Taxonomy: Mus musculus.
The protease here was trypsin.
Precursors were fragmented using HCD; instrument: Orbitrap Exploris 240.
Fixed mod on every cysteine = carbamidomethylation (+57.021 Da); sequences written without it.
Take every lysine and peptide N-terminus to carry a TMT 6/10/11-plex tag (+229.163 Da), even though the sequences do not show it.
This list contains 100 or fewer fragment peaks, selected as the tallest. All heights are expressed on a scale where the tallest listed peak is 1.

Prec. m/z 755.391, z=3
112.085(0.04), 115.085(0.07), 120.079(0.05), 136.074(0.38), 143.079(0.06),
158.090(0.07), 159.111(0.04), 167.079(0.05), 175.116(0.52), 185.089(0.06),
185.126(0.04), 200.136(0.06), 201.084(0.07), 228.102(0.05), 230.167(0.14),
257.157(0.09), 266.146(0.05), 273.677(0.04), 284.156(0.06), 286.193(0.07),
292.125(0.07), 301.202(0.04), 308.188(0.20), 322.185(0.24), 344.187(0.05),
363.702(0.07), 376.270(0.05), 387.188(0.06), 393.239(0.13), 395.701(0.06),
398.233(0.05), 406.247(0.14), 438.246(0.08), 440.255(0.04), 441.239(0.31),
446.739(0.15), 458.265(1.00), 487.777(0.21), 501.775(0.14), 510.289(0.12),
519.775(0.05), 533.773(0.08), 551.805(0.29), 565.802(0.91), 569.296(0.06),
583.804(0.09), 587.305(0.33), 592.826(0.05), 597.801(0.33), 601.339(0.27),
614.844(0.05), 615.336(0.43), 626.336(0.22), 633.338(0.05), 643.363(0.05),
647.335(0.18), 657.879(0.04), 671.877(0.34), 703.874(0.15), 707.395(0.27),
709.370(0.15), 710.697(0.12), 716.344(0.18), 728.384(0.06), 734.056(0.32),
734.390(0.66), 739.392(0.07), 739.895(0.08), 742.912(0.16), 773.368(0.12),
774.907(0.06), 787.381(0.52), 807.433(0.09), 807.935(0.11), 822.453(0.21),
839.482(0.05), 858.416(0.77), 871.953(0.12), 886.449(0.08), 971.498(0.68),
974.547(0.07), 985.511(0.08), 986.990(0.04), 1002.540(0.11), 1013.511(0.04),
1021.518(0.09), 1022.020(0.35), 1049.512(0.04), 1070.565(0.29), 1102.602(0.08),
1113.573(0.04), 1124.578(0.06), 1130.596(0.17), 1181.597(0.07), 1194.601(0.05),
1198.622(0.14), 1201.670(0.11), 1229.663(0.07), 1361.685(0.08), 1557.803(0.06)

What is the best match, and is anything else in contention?
AARDM(+15.99)LYQVLAAEEPSVR
How sure: 99%

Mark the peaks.
ion	m/z
y1 +R	175.116
y4 +PSV	458.265
y5 +E	587.305
y6 +E	716.344
y7 +A	787.381
y8 +A	858.416
y9 +L	971.498
y10 +V	1070.565
y11 +Q	1198.622
y12 +Y	1361.685
b1 +A	301.202
b4 +ARD	643.363
b4²⁺	322.185
b5²⁺ +M(+15.99)	395.701
b7²⁺ +LY	533.773
b8 +Q	1194.601
b8²⁺	597.801
b9²⁺ +V	647.335
b10²⁺ +L	703.874
b11²⁺ +A	739.392
b12²⁺ +A	774.907
y1-NH3	158.090
y2-NH3	257.157
y3-NH3	344.187
y4-H2O	440.255
y4-NH3	441.239
y5-H2O	569.296
y11-NH3	1181.597
y14-CH4SO	1557.803
b4-NH3	626.336
b5-NH3	773.368
b5-NH3²⁺	387.188
b6-CH4SO	839.482
b6-NH3	886.449
b7-CH4SO	1002.540
b7-NH3	1049.512
b8-CH4SO	1130.596
b9-CH4SO	1229.663
b16-H2O²⁺	986.990
parent-CH4SO³⁺	734.056
internal-AA-CO	115.085
internal-AA	143.079
internal-PS-H2O	167.079
internal-PS	185.089
internal-LA	185.126
internal-AE	201.084
internal-PSV-H2O	266.146
internal-PSV	284.156
internal-YQ	292.125
immonium R-NH3	112.085
immonium Y	136.074
whole tag	230.167
parent-CH4SO³⁺ 13C	734.390
b11²⁺ 13C	739.895

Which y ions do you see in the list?
y1, y4, y5, y6, y7, y8, y9, y10, y11 and y12.

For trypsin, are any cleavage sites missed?
1: after R3.

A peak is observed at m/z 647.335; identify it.
At m/z 647.335: b9²⁺, corresponding to the first 9 residues (AARDMLYQV), charge 2+.

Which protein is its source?
Sepiapterin reductase (Spr, Q64105), residues 176 to 193.